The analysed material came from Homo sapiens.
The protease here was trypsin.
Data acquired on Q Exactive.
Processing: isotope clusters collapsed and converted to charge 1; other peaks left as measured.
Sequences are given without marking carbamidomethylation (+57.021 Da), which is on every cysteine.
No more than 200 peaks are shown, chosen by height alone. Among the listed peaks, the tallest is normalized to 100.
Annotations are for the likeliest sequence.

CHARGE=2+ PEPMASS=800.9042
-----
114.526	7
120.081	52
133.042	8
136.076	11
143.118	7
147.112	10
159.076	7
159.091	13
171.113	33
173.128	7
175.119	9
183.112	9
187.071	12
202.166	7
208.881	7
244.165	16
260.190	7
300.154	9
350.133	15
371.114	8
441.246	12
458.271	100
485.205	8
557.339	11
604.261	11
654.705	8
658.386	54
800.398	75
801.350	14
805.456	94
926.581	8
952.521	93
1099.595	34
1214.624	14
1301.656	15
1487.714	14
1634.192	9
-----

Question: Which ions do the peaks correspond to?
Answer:
y1+ +R	175.119
y4+ +PVS	458.271
y5+ +V	557.339
y6+ +T	658.386
y7+ +F	805.456
y8+ +F	952.521
y9+ +F	1099.595
y10+ +D	1214.624
y11+ +S	1301.656
y13+ +GE	1487.714
b2+ +IG	171.113
b3+ +E	300.154
y4-NH3+	441.246
a2+	143.118
internal-GE-CO	159.076
internal-GE	187.071
internal-SDF	350.133
Imm-F	120.081

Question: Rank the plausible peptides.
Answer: IGESDFFFTVPVSR
How sure: 99%

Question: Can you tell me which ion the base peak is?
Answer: m/z 458.271 is identified as y4+, representing the last 4 residues (PVSR), charge 1+.